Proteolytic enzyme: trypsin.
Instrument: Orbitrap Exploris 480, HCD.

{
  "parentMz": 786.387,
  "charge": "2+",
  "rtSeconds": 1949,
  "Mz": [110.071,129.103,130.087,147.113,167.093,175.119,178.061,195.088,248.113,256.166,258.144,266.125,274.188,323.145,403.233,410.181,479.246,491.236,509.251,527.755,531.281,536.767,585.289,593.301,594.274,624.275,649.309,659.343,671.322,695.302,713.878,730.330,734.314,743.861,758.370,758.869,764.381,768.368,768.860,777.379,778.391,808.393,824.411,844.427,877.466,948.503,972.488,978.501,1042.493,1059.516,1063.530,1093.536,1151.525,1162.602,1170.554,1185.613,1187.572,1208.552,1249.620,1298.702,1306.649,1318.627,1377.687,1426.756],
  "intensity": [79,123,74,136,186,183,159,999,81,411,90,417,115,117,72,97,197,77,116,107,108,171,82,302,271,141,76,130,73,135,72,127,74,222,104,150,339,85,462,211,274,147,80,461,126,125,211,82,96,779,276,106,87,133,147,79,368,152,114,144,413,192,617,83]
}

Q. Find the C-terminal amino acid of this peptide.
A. K = lysine.

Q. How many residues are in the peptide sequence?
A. Peptide length = 17 residues.

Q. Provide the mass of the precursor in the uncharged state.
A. Result 1570.759 Da; calc: (m/z − 1.00728) × 2.

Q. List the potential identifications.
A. {"GHAGSVDAIAVDSSGTK": "near certain, 99%"}

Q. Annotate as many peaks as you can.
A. 110.071 [imm(H)] | 129.103 [y1-18] | 130.087 [y1-17] | 147.113 [y1] | 167.093 [a2] | 195.088 [b2] | 248.113 [b3-18] | 256.166 [int. AIA] | 266.125 [b3] | 323.145 [b4] | 410.181 [b5] | 479.246 [y5] | 491.236 [b6-18] | 509.251 [b6] | 594.274 [y6] | 624.275 [b7] | 764.381 [y8] | 777.379 [precursor-18^2] | 808.393 [b9] | 877.466 [y9] | 948.503 [y10] | 978.501 [b11] | 1063.530 [y11] | 1093.536 [b12] | 1162.602 [y12] | 1249.620 [y13] | 1306.649 [y14] | 1377.687 [y15]

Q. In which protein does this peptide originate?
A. Ribosome biogenesis protein WDR12 (Wdr12, P61480), residues 187 to 203.